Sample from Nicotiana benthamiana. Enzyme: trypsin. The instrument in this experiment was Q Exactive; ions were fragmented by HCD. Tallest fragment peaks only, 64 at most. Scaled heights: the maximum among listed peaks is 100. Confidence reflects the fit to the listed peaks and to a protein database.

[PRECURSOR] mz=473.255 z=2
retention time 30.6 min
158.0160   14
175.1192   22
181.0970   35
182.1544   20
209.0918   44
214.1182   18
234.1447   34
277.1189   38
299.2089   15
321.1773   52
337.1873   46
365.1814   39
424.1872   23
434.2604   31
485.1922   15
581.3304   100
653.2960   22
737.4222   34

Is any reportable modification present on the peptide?
Yes, the following: cyclisation to pyroglutamate on the N-terminus.

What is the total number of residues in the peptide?
Residue count: 9.

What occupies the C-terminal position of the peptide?
Residue: lysine (K).

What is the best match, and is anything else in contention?
(pyro)-QPGVFLSSK 99%

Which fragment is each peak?
581.3304 y5, 321.1773 y3, 337.1873 a4, 209.0918 b2, 365.1814 b4, 181.0970 a2, 737.4222 y7, 234.1447 y2, 434.2604 y4

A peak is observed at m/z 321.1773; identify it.
m/z 321.1773 is assigned as y3, that is, the last 3 residues (SSK), charge 1+.